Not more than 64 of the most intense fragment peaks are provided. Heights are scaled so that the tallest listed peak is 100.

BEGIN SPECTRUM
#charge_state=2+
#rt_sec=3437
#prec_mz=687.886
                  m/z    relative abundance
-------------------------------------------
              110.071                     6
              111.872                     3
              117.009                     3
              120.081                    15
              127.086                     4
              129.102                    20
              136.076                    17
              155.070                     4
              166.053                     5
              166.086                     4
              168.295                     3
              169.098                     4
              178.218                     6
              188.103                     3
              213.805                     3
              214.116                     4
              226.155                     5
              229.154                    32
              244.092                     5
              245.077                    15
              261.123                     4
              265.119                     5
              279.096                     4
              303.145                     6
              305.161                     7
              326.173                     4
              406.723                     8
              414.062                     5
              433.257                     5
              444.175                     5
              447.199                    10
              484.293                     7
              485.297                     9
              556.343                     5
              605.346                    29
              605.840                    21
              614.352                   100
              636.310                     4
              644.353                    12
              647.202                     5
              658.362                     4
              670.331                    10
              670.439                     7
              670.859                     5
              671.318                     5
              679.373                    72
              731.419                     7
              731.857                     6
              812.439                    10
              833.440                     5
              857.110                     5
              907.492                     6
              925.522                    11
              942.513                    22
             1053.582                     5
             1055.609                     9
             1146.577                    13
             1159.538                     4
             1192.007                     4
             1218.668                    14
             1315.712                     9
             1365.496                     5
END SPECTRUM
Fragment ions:
120.081,Imm-F
136.076,Imm-Y
166.086,y1
303.145,b2-NH3
305.161,y2-NH3
406.723,b7²⁺
433.257,b3
605.346,b10²⁺
644.353,b5
679.373,precursor-NH3²⁺
731.419,y6
812.439,b7
925.522,b8
942.513,y8
1053.582,b9
1055.609,y9
1218.668,y10
Interpretation: RYLPNPALQRF
Match probability: 99%
Chemical formula: C64H99N19O15 | Monoisotopic mass: 1373.7568 Da | Share of listed intensity explained: 39% | Cleavages seen: 8 of 10 | Measured neutral mass: 1373.757 Da

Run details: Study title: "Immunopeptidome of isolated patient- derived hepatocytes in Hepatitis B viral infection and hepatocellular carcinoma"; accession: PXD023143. The sample was obtained from Homo sapiens. Sample details: extract: HLA-I bound peptides (immunoprecipitation). Prep note: protease digestion skipped. Mass spectrometer: Orbitrap Fusion Lumos. Fragmentation method: HCD.